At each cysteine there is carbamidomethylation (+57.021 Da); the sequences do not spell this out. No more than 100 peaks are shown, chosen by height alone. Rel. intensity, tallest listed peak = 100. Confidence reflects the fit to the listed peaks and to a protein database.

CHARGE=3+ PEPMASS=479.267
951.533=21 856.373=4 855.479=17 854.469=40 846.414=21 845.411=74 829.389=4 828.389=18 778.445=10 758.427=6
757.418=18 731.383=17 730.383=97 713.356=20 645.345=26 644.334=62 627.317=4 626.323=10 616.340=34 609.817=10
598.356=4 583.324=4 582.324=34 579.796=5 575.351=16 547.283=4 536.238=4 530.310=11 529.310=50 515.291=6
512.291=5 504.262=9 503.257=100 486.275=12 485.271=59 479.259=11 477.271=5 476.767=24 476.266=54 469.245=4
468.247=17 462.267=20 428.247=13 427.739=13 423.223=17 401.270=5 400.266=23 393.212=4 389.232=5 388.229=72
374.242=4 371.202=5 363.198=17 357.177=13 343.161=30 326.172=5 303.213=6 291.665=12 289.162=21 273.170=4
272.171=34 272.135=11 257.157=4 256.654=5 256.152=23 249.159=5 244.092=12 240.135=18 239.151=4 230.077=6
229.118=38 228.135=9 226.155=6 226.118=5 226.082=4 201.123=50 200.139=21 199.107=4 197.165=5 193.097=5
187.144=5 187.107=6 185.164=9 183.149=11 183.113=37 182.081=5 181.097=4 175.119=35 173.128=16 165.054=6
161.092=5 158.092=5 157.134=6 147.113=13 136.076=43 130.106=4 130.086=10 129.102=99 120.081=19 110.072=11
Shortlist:
  KQDLPPLDEKPR (99%)
Formula: C63H106N18O20 | Theoretical neutral mass: 1434.7831 Da | Explained intensity: 36% | Bonds covered: 8 of 11 | Protein: Heat shock 70 kDa protein 4L (HSPA4L, O95757) | Protein positions: 185-196 | Taxon: Homo sapiens | Precursor neutral mass: 1434.779 Da | Order not fixed by the main ion series: K1-L4
Peaks accounted for: 175.12 = y1 | 272.17 = y2 | 400.27 = y3 | 529.31 = y4 | 644.33 = y5 | 757.42 = y6 | 854.47 = y7 | 427.74 = y7 2+ | 951.53 = y8 | 476.27 = y8 2+ | 485.27 = b4 | 582.32 = b5 | 291.67 = b5 2+ | 158.09 = y1-NH3 | 256.15 = y4-H2O 2+ | 626.32 = y5-H2O | 239.15 = b2-H2O | 240.14 = b2-NH3 | 120.08 = b2-H2O 2+ | 468.25 = b4-NH3 | 326.17 = int DLP | 357.18 = int QDL | 423.22 = int DLPP | 256.65 = y4-H2O 2+ iso1 | 401.27 = y3 iso1 | 476.77 = y8 2+ iso1 | 477.27 = y8 2+ iso2 | 486.28 = b4 iso1 | 530.31 = y4 iso1 | 583.32 = b5 iso1 | 758.43 = y6 iso1 | 855.48 = y7 iso1

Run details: Source organism: Homo sapiens. The peptide ions were fragmented by HCD.